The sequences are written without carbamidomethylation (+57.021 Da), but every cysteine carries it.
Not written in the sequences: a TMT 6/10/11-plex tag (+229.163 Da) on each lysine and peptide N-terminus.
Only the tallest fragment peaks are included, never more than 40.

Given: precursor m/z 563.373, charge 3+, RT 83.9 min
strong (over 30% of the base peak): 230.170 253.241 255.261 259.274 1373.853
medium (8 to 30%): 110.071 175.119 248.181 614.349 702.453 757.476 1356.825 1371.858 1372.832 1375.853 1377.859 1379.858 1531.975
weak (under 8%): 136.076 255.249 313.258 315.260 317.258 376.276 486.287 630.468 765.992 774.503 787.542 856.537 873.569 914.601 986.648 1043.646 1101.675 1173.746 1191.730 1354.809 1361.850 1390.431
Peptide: KDIVELKR [fairly high]
Modifications: only the fixed ones; Monoisotopic mass: 1687.0965 Da; Cleavages seen: 6 of 7; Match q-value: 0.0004; Taxon: Mytilus galloprovincialis; Measured neutral mass: 1687.097 Da
Labelled peaks: 175.119 y1, 774.503 y4, 873.569 y5, 986.648 y6, 1101.675 y7, 702.453 b2, 914.601 b4, 1043.646 b5, 757.476 y4-NH3, 856.537 y5-NH3, 787.542 a3, 230.170 intact tag

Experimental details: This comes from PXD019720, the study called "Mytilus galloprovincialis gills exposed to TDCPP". Sample: Mytilus galloprovincialis. Conditions of this sample: run type: fraction series; material: gills; mixed conditions: control, solvent control (acetone) and TDCPP 10 µg/L at 7 and 28 days; extract: high pH reversed-phase peptide fraction; fraction: fraction 7. Proteins were cut into peptides with trypsin. The mass spectrometer used for acquisition was LTQ Orbitrap Elite.